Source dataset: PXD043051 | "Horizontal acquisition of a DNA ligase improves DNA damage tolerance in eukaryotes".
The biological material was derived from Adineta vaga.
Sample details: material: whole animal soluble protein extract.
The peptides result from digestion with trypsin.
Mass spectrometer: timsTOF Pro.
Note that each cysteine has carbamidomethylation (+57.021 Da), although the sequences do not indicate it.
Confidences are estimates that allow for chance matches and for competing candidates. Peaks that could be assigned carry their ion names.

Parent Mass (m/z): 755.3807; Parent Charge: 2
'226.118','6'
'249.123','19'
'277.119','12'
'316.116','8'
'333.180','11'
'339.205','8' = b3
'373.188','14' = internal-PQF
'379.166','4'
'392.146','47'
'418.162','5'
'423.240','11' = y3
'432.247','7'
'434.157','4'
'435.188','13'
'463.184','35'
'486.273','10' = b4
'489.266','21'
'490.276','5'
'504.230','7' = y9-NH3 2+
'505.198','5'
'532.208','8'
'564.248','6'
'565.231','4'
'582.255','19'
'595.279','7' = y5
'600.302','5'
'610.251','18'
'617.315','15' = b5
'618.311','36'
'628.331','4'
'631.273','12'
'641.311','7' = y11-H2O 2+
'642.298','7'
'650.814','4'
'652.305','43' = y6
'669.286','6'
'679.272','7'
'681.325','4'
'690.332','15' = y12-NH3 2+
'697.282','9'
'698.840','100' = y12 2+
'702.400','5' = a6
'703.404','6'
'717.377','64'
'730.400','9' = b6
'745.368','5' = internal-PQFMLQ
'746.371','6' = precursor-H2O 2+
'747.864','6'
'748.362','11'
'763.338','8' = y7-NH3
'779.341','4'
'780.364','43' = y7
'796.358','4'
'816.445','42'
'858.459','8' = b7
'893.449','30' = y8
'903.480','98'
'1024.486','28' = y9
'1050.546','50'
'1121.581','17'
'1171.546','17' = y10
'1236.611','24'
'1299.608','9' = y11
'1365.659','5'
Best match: IPQFMLQGGDFTR - near certain
Precursor error: +1.5 ppm; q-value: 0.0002